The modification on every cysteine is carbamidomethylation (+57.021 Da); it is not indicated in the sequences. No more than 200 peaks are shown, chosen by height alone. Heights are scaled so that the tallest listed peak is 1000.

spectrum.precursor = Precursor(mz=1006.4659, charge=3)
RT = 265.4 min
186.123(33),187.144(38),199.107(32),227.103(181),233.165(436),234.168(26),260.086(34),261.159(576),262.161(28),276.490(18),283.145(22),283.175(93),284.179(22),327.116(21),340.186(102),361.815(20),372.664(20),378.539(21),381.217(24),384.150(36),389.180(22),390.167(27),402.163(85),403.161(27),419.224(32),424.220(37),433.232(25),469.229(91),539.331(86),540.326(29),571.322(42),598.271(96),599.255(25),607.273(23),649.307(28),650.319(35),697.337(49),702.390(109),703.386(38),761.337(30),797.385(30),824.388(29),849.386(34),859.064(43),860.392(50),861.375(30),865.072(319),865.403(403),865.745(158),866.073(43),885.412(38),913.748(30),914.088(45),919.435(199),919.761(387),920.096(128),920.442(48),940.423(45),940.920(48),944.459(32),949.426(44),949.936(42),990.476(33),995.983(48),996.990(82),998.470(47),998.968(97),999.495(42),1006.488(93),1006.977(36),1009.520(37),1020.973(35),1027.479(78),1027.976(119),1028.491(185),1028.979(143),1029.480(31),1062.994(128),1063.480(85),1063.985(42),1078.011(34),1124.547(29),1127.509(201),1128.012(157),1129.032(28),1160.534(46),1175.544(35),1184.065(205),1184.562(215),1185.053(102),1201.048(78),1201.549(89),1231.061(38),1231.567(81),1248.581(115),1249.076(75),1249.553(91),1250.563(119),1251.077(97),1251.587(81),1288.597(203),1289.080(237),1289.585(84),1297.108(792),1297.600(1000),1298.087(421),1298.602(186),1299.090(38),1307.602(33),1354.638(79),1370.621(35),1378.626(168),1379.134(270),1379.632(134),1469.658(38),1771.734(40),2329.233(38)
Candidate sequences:
1) IFYPEIEEVQALDDTERGSGGFGSTGKN with an M+1 precursor | 90%
Monoisotopic mass: 3015.4098 Da; Matched intensity: 58%; Cleavages seen: 14 of 27; From protein: Deoxyuridine 5'-triphosphate nucleotidohydrolase, mitochondrial (DUT, P33316); Location: 225-252; Precursor neutral mass: 3016.376 Da (M+1 peak)
What each peak is: 186.123 is internal GK | 199.107 is internal PE-CO | 227.103 is internal PE | 233.165 is a2 | 234.168 is a2 isotope | 261.159 is b2 | 262.161 is b2 isotope | 340.186 is internal PEI | 390.167 is internal YPE | 419.224 is y4 | 424.220 is b3 | 469.229 is internal PEIE | 598.271 is internal PEIEE | 650.319 is b5 | 697.337 is internal PEIEEV | 824.388 is y9 | 849.386 is y17++ | 865.072 is y25+++ | 865.403 is y25+++ isotope | 865.745 is y25+++ 2nd isotope | 866.073 is y25+++ 3rd isotope | 940.423 is y19-NH3++ | 940.920 is y19-NH3++ isotope | 998.470 is y20++ | 998.968 is y20++ isotope | 1062.994 is y21++ | 1124.547 is y12 | 1127.509 is y22++ | 1128.012 is y22++ isotope | 1175.544 is y23-NH3++ | 1184.065 is y23++ | 1184.562 is y23++ isotope | 1231.567 is b10-NH3 | 1248.581 is y24++ | 1249.076 is y24++ isotope | 1288.597 is y25-NH3++ | 1297.108 is y25++ | 1297.600 is y25++ isotope | 1354.638 is y14 | 1378.626 is b26++ | 1379.134 is b26++ isotope | 1379.632 is b26++ 2nd isotope | 1469.658 is y15

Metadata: Sample organism: Homo sapiens. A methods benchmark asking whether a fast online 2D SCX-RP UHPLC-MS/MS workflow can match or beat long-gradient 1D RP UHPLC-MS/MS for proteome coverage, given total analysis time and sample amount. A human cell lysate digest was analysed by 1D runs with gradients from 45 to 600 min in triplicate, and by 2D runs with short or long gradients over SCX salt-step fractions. The sample: material: cell lysate tryptic digest; method: 1D RP UHPLC-MS/MS, 480 min gradient. The experiment used HCD for fragmentation.